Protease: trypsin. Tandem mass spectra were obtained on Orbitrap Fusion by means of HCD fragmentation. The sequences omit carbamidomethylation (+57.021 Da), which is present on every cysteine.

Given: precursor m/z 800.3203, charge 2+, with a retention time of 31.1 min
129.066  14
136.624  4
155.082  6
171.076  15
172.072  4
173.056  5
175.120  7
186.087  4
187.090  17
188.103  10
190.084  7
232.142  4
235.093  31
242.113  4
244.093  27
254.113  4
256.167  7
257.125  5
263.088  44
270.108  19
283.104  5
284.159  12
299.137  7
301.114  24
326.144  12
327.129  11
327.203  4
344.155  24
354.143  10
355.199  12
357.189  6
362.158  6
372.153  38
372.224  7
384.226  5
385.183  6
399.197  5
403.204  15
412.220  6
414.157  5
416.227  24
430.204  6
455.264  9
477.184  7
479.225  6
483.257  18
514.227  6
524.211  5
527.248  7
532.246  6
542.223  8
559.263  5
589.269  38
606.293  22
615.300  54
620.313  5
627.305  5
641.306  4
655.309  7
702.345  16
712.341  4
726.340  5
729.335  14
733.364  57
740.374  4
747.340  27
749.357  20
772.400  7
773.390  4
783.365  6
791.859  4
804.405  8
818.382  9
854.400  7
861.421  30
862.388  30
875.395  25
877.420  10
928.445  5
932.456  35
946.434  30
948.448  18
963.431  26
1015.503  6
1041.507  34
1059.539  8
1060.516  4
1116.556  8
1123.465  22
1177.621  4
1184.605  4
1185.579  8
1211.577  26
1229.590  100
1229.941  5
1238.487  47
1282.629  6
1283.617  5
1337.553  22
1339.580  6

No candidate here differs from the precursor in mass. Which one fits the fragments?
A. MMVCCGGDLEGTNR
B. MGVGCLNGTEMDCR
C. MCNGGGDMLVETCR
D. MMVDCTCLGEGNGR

Chosen: D (MMVDCTCLGEGNGR). Count the b and y ions that match: 6 for A, 1 for B, 1 for C and 14 for D.

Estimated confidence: 99%
Peaks accounted for: y1 = 175.120, y2 = 232.142, y4 = 403.204, y5 = 532.246, y6 = 589.269, y7 = 702.345, y8 = 862.388, y9 = 963.431, y10 = 1123.465, y11 = 1238.487, y12 = 1337.553, b2 = 263.088, b3 = 362.158, b4 = 477.184, a2 = 235.093, internal-GEG = 244.093, internal-EGN-H2O = 283.104, internal-EGN = 301.114